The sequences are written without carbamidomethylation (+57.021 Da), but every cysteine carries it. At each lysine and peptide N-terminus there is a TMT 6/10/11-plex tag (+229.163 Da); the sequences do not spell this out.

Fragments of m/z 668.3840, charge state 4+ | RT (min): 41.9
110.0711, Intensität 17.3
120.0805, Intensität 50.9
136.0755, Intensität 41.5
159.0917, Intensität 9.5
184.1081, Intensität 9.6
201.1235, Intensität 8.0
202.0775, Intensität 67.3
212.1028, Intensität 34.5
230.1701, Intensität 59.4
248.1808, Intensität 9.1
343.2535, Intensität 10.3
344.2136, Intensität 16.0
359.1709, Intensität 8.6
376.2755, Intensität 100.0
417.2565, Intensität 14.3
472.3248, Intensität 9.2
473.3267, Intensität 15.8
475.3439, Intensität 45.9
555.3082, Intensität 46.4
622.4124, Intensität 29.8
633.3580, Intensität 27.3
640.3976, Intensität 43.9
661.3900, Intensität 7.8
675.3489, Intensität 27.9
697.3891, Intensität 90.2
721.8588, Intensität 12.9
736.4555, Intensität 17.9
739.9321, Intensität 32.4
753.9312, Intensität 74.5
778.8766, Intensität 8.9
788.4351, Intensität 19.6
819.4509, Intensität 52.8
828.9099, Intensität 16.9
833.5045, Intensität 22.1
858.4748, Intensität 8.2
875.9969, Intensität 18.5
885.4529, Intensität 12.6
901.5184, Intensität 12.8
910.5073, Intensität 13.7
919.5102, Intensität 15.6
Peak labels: y1 376.28, y2 475.34, y3 622.41, y4 736.46, y5 833.50, y5^2 417.26, b7^2 633.36, b9^2 697.39, b10^2 753.93, b11^2 819.45, b12^2 876.00, b13^2 919.51, b13-18^2 910.51, internal PN-28 184.11, internal SI 201.12, internal PN 212.10, internal PNF 359.17, imm(F) 120.08, cleaved tag 230.17
Sequences that fit:
1) TSIFDKDAGIMLSPNFVK | 99%
Elemental formula: C114[13C]12H203N24[15N]3O33S; Theoretical neutral mass: 2669.5071 Da; Precursor error: -0.1 ppm; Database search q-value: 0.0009; Precursor neutral mass: 2669.507 Da; Residues whose order the peaks leave open: T1-D7, A8-G9

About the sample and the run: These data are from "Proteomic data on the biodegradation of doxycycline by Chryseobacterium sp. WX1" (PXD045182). Taxon: Chryseobacterium sp. P567. Conditions of this sample: strain: WX1; material: cells; time: 24 h; medium: doxycycline degradation medium. Proteolytic enzyme: trypsin. Instrument: Orbitrap Exploris 480 (fragmentation by HCD).